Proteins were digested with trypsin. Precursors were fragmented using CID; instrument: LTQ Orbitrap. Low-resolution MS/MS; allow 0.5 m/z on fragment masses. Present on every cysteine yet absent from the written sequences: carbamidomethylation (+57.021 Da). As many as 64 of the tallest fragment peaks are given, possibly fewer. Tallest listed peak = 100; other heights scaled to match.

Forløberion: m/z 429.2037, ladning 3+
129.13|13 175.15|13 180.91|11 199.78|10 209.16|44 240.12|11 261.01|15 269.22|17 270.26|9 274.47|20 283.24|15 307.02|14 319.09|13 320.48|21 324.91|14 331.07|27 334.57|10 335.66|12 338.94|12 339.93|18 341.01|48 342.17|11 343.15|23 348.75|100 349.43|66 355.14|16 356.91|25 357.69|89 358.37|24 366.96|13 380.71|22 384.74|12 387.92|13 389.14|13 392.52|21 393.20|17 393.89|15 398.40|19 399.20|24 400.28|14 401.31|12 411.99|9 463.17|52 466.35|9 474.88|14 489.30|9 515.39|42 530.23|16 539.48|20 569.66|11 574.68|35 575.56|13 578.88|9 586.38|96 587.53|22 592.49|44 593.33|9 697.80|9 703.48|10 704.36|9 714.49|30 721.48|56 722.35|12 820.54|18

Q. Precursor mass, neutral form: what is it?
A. It is 1284.589 Da, since (m/z − 1.00728) × 3 gives that value.

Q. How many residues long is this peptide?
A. Its length is 10 residues.

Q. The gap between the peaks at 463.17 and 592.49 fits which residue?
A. The gap comes to 129.32. The residue that fits is glutamate (E), residue mass 129.04.

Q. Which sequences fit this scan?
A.
1) HAEKVEECQR	0.99

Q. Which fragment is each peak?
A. 175.15 (y1) | 209.16 (b2) | 283.24 (b5^2) | 463.17 (y3) | 466.35 (b4) | 474.88 (y7^2) | 539.48 (y8^2) | 574.68 (y9^2) | 592.49 (y4) | 593.33 (y4 isotope) | 721.48 (y5) | 722.35 (y5 isotope) | 820.54 (y6)

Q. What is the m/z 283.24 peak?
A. Assignment for m/z 283.24: b5^2, i.e. the first 5 residues (HAEKV), charge 2+.

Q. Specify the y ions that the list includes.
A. y1, y3, y4, y5, y6, y7, y8 and y9.

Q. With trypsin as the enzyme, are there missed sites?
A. Cleavage was missed after K4, for a total of 1.

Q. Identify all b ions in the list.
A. b2, b4 and b5.